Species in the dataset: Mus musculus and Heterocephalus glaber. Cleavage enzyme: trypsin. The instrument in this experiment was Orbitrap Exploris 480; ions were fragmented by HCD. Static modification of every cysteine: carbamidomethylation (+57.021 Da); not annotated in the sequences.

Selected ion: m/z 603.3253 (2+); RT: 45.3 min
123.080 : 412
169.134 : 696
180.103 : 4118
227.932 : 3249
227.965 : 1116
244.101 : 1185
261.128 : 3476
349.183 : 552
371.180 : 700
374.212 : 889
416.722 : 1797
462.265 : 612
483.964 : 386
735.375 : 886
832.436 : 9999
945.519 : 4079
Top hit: LM[Oxidation]LPCLISSR, probability 99%
Mods: oxidation on M2
Calculated monoisotopic mass: 1204.6308 Da
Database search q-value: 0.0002
Peak annotations:
* 349.183 = y3
* 462.265 = y4
* 735.375 = y6
* 832.436 = y7
* 416.722 = y7²⁺
* 945.519 = y8
* 261.128 = b2
* 374.212 = b3